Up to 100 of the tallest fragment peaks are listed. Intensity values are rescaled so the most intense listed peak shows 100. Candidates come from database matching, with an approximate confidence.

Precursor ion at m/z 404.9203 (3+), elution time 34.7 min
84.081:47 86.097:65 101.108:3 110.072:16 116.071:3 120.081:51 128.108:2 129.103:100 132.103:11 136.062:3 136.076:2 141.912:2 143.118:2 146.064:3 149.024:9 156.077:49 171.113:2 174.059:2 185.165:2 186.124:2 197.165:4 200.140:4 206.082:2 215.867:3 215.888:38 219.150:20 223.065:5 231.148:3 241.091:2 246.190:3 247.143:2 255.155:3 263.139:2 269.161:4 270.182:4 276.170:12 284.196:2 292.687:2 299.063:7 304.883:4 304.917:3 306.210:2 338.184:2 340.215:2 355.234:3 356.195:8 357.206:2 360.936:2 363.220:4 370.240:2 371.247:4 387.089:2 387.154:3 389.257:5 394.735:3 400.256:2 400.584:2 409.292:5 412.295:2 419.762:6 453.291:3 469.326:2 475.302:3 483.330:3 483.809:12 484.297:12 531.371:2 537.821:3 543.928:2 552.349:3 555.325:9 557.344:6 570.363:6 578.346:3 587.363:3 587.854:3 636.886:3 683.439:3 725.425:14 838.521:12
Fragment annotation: y1+ +H (156.08) | y2+ +I (269.16) | y3+ +S (356.20) | y5+ +AK (555.33) | y7+ +GL (725.43) | y7++ (363.22) | y8+ +L (838.52) | y8++ (419.76) | y9++ +K (483.81) | y10++ +F (557.34) | b2+ +VF (247.14) | y3-H2O+ (338.18) | a2+ (219.15) | internal LG-CO (143.12) | internal LG (171.11) | internal AK (200.14) | internal FK (276.17) | internal LGL (284.20) | internal LGLA (355.23) | internal FKL (389.26) | internal LAKS (400.26) | internal KLGL (412.30) | immonium K-NH3 (84.08) | immonium L/I (86.10) | immonium K (101.11) | immonium H (110.07) | immonium F (120.08)
Sequence: VFKLGLAKSIH, 99%
Mods: none; Formula: C58H97N15O13; Matched intensity: 54%; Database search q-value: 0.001; Protein match: Small ribosomal subunit protein uS4 (HERILL_LOCUS5099, A0A7R8UK63); Protein positions: 115-125; Precursor neutral mass: 1211.739 Da

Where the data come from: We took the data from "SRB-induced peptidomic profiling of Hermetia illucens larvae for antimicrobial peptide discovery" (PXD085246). Taxonomy: Hermetia illucens. Recorded for this sample: material: whole larvae; time: fifth-instar larvae, 24 h after challenge; treatment: untreated control; extract: 8 M urea lysate, ultrafiltration filtrate (peptides). Data were acquired on peptides that had not been treated with a protease. Precursors were fragmented using HCD; instrument: Q Exactive HF-X.